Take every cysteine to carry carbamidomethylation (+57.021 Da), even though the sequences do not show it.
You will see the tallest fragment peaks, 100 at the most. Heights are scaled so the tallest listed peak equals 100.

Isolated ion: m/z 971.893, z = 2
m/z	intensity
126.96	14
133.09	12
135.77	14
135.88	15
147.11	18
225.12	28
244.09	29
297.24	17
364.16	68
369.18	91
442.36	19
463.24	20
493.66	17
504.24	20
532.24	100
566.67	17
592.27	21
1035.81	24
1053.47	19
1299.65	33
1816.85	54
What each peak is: {"147.11": "y1", "364.16": "y3", "463.24": "y4", "592.27": "y5", "244.09": "b2"}
Best hit: ENMECWEMLQEVCGK
Posterior probability: 90%
Other possibilities: n/a
Modifications: only the fixed ones | Chemical formula: C79H123N21O28S4 | Calculated monoisotopic mass: 1941.7729 Da | Backbone bonds with an ion: 5 of 14 | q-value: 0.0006 | Protein's organism: Trichoplusia ni | Measured neutral mass: 1941.771 Da

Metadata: The study's record names Spodoptera frugiperda and Trichoplusia ni. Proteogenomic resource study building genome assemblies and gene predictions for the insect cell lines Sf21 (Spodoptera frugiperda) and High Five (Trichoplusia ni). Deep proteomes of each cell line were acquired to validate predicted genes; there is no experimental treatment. Recorded for this sample: strain: High Five; material: cells; extract: tryptic peptides, high pH reversed-phase prefractionated; method: MaxQuant Andromeda peak list, HCD FTMS. Proteins were cut into peptides with trypsin. Fragments with a clear isotope pattern were recalculated as singly charged ions.